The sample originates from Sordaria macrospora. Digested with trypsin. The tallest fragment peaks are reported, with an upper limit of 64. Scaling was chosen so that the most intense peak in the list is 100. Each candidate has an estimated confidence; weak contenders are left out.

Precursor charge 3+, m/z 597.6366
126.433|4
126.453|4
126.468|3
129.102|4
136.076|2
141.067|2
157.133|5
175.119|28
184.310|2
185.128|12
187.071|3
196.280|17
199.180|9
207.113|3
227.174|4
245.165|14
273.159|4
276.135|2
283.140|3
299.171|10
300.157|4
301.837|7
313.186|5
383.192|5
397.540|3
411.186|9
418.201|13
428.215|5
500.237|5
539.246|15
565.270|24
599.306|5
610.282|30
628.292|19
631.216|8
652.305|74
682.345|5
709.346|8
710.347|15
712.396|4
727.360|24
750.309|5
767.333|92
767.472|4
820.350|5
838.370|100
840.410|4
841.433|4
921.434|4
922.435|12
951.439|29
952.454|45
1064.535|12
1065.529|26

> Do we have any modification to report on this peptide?
No.

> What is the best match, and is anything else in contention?
#1 EDALQAVILADSFQDR (prob. 99%)

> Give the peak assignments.
mz,ion
157.133,int(AL-CO)
175.119,y1+
185.128,int(AL)
187.071,int(DA)
199.180,int(IL-CO)
227.174,int(IL)
276.135,int(FQ)
283.140,y4++
299.171,int(QAV)
300.157,int(DAL)
313.186,int(ALQ)
411.186,b4-H2O+
418.201,y3+
428.215,int(DALQ)
539.246,b5-H2O+
565.270,y4+
610.282,b6-H2O+
628.292,b6+
652.305,y5+
709.346,b7-H2O+
727.360,b7+
750.309,y6-NH3+
767.333,y6+
820.350,y7-H2O+
838.370,y7+
1064.535,y9+

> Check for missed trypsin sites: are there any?
The peptide contains none.

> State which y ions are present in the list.
y1, y3, y4, y5, y6, y7 and y9.

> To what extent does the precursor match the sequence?
Since the calculated m/z is 597.6355, the error works out to +1.9 ppm.